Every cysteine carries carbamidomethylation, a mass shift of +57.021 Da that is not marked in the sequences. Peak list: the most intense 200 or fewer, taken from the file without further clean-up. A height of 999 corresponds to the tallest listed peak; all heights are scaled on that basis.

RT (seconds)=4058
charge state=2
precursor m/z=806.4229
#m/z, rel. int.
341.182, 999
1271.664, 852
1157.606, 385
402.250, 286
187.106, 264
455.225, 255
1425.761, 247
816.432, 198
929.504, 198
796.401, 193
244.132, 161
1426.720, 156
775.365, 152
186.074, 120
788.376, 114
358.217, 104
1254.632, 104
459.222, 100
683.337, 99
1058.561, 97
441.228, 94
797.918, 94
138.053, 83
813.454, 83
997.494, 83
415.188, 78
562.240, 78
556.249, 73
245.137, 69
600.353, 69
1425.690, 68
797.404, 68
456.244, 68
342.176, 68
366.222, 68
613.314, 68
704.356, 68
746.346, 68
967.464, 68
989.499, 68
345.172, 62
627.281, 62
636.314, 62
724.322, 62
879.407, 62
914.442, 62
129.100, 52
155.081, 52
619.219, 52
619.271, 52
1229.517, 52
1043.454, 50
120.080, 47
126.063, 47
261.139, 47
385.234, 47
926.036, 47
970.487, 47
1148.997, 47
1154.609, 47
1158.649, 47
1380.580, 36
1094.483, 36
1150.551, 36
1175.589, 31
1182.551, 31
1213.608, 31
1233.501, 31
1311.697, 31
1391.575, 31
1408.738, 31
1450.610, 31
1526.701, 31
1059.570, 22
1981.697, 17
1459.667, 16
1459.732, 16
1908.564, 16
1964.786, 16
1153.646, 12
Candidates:
  ASDGKPFILEVNPGPA (prob. 99%)
Molecular formula: C73H114N18O23
Calculated mass: 1610.8304 Da
Bond coverage: 8 of 15
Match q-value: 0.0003
Order not fixed by the main ion series: A1-K5, P6-I8, P15-A16
Fragment annotation: F immonium at 120.080, internal PG at 155.081, y2 at 187.106, y3 at 244.132, y4 at 341.182, y5 at 455.225, b9-H2O^2 at 456.244, b5 at 459.222, y7 at 683.337, b14-H2O^2 at 704.356, precursor-NH3^2 at 797.918, b8 at 816.432, b9 at 929.504, b10 at 1058.561, b10 M+1 at 1059.570, y11 at 1153.646, b11 at 1157.606, b12-NH3 at 1254.632, b12 at 1271.664, b14-NH3 at 1408.738, b14 at 1425.761

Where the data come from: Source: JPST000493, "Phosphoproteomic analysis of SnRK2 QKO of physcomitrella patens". Digestion of the proteins employed trypsin. Instrument for these spectra: TripleTOF 5600.